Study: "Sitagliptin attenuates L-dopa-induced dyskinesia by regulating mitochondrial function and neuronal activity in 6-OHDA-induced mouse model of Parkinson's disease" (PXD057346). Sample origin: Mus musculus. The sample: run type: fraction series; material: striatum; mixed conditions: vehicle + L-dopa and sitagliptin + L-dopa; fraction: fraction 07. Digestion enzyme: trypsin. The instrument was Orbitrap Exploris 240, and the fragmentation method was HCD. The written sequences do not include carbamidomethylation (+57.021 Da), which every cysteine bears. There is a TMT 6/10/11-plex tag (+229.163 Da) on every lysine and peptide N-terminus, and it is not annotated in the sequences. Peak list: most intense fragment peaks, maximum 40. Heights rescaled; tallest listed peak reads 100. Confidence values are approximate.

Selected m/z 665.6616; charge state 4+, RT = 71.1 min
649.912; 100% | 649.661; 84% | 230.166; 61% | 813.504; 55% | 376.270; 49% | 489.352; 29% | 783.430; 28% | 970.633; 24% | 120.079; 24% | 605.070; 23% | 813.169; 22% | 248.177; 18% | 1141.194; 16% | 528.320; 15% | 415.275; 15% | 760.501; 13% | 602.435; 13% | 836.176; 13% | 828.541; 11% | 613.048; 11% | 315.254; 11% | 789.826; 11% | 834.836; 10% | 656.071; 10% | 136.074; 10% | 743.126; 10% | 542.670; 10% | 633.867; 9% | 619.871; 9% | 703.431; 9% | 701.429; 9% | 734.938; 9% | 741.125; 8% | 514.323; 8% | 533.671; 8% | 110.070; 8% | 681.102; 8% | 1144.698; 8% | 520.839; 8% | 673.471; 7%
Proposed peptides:
  LM(+15.99)EIDQKKPLSAIIK: 99%
Calculated monoisotopic mass: 2658.6529 Da
Error: -13.4 ppm
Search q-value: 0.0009
Observed mass: 2658.617 Da
Order not shown by the fragments: L1-E3, I4-D5, Q6-K8, P9-L10
Assignments: intact tag 230.17 | a1 315.25 | y1 376.27 | y2 489.35 | y3 602.44 | y10+++ 605.07 | p-CH4SO++++ 649.66 | p-CH4SO++++ 13C 649.91 | y4 673.47 | y12+++ 681.10 | y5 760.50 | b5-CH4SO 783.43 | y7 970.63